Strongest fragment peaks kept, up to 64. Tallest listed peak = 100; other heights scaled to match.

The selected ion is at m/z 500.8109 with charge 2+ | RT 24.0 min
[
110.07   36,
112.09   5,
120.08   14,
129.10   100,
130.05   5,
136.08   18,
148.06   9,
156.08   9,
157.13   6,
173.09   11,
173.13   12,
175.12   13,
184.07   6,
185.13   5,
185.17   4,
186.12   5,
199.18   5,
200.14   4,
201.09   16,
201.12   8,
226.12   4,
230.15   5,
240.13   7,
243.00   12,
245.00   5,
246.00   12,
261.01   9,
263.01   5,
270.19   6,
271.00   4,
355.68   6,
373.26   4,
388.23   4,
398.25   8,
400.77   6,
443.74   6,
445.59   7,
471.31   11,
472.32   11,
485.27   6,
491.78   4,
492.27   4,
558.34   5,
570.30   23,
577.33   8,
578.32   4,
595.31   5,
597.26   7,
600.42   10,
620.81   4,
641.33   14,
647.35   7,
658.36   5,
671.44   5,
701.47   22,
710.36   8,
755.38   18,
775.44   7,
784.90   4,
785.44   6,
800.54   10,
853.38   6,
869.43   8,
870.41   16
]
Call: AEVTKVVVR
Certainty: 99%
Other possibilities: nothing close
PTMs: none | Monoisotopic mass: 999.6077 Da | Precursor error: -0.4 ppm | Bond coverage: 6 of 8 | From protein: Ribonucleoside-diphosphate reductase large subunit (RRM1, P23921) | Protein positions: 467-475 | Neutral mass: 999.607 Da
Assignments:
[
110.07   36 (?),
112.09   5 (imm(R-NH3)),
120.08   14 (?),
129.10   100 (?),
130.05   5 (?),
136.08   18 (?),
148.06   9 (?),
156.08   9 (?),
157.13   6 (?),
173.09   11 (a2),
173.13   12 (?),
175.12   13 (y1),
184.07   6 (?),
185.13   5 (?),
185.17   4 (?),
186.12   5 (?),
199.18   5 (?),
200.14   4 (?),
201.09   16 (b2),
201.12   8 (?),
226.12   4 (?),
230.15   5 (?),
240.13   7 (?),
243.00   12 (?),
245.00   5 (?),
246.00   12 (?),
261.01   9 (?),
263.01   5 (?),
270.19   6 (?),
271.00   4 (?),
355.68   6 (?),
373.26   4 (y3),
388.23   4 (?),
398.25   8 (?),
400.77   6 (y7 2+),
443.74   6 (?),
445.59   7 (?),
471.31   11 (?),
472.32   11 (y4),
485.27   6 (?),
491.78   4 (?),
492.27   4 (?),
558.34   5 (?),
570.30   23 (?),
577.33   8 (?),
578.32   4 (?),
595.31   5 (?),
597.26   7 (?),
600.42   10 (y5),
620.81   4 (?),
641.33   14 (?),
647.35   7 (?),
658.36   5 (?),
671.44   5 (?),
701.47   22 (y6),
710.36   8 (?),
755.38   18 (?),
775.44   7 (?),
784.90   4 (?),
785.44   6 (?),
800.54   10 (y7),
853.38   6 (?),
869.43   8 (?),
870.41   16 (?)
]

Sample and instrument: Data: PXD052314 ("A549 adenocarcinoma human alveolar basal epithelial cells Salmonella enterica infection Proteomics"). The study's record names Escherichia coli and Homo sapiens. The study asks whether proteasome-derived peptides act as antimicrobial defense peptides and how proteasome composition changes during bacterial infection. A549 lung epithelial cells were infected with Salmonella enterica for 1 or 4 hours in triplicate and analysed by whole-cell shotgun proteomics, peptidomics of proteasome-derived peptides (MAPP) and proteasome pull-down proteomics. Conditions of this sample: strain: A549; material: cells. Data were acquired on peptides that had not been treated with a protease. The mass spectrometer used was Orbitrap Exploris 480, with HCD as the fragmentation method.